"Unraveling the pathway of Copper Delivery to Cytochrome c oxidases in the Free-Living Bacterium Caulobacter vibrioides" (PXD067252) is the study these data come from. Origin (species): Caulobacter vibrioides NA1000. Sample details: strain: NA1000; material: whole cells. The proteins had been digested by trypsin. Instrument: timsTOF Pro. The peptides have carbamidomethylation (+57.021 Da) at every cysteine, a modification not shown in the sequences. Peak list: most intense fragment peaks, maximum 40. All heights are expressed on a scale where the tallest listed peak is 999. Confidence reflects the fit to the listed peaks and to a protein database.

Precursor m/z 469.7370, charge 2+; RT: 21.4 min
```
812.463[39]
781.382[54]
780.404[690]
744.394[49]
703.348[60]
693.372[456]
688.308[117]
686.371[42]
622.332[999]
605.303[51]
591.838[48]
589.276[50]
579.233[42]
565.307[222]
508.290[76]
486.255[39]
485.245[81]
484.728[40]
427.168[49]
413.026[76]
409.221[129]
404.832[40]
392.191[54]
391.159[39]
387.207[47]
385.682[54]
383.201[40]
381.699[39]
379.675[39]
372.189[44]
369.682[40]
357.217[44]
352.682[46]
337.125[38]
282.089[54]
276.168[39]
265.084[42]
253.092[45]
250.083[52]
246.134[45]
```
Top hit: SASAGGVFSR
How sure: 0.99
Lower-ranked matches: n/a
Elemental formula: C39H63N13O14
Precursor mass error: -2.4 ppm
Intensity explained: 64%
Protein match: Triphosphate tunnel metalloenzyme family protein (CCNA_03637, A0A0H3CDM4)
Position in protein: 84-93
Fragment matches: 381.699 is y8-H2O(2+), 392.191 is y3-NH3, 409.221 is y3, 508.290 is y4, 565.307 is y5, 605.303 is y6-NH3, 622.332 is y6, 693.372 is y7, 780.404 is y8